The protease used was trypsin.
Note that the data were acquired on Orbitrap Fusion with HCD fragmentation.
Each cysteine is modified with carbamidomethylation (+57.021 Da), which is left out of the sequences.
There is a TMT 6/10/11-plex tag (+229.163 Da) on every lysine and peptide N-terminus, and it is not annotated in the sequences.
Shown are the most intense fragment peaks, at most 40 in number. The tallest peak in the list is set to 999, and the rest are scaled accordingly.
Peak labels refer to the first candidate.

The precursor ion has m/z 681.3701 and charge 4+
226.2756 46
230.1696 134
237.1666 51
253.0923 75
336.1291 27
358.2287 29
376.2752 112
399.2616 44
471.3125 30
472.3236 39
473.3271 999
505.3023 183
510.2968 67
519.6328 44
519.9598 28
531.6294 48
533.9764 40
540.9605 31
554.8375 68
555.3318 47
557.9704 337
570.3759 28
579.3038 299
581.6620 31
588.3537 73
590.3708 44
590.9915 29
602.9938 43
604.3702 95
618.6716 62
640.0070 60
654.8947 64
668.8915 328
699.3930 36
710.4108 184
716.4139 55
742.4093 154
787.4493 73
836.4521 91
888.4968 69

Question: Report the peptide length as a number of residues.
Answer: The peptide has 20 residues.

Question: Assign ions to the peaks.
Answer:
- 376.2752: y1 +K
- 473.3271: y2 +P
- 237.1666: y2^2
- 588.3537: y3 +D
- 716.4139: y4 +Q
- 787.4493: y5 +A
- 888.4968: y6 +T
- 358.2287: b1 +Q
- 471.3125: b2 +L
- 570.3759: b3 +V
- 399.2616: b5^2 +AR
- 505.3023: b7^2 +PD
- 554.8375: b8^2 +V
- 604.3702: b9^2 +V
- 668.8915: b10^2 +E
- 742.4093: b11^2 +M(ox)
- 540.9605: b12^3 +H
- 579.3038: b13^3 +D
- 253.0923: int. HD
- 230.1696: tag ion

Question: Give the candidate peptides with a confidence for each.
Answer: QLVARPDVVEM(ox)HDVTAQDPK
Conf.: 99%
Competing matches: -

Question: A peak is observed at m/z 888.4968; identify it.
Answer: For m/z 888.4968, the assignment is y6: the last 6 residues (TAQDPK), charge 1+.